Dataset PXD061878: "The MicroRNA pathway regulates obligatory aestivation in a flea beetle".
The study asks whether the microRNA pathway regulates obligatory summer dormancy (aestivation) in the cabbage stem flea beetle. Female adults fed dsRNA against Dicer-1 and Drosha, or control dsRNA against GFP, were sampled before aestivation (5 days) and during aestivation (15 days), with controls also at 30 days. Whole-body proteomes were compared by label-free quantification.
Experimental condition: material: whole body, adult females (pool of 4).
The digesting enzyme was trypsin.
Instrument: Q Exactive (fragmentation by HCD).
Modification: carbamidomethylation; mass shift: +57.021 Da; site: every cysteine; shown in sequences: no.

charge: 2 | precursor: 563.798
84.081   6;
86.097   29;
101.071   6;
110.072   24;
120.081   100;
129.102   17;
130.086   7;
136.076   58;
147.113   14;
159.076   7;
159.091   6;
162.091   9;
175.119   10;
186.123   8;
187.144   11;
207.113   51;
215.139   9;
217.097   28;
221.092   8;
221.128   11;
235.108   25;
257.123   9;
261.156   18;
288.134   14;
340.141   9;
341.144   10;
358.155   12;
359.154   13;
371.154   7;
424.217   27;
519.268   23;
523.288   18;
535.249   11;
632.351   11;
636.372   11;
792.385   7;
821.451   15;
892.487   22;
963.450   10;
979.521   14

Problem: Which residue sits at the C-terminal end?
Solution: Lysine (K)

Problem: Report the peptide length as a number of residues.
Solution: 10 residues in total.

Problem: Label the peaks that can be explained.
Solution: [(147.113, "y1+ +K"), (261.156, "y2+ +N"), (424.217, "y3+ +Y"), (523.288, "y4+ +V"), (636.372, "y5+ +I"), (821.451, "y7+ +GQ"), (892.487, "y8+ +A"), (979.521, "y9+ +S"), (235.108, "b2+ +FS"), (129.102, "y1-H2O+"), (130.086, "y1-NH3+"), (217.097, "b2-H2O+"), (288.134, "b3-H2O+"), (963.450, "b9-NH3+"), (207.113, "a2+"), (159.076, "internal-SA"), (257.123, "internal-AGQ"), (84.081, "immonium K-NH3"), (86.097, "immonium L/I"), (101.071, "immonium Q"), (120.081, "immonium F"), (136.076, "immonium Y")]

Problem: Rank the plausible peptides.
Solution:
1. FSAGQIVYNK [almost certain, 99%]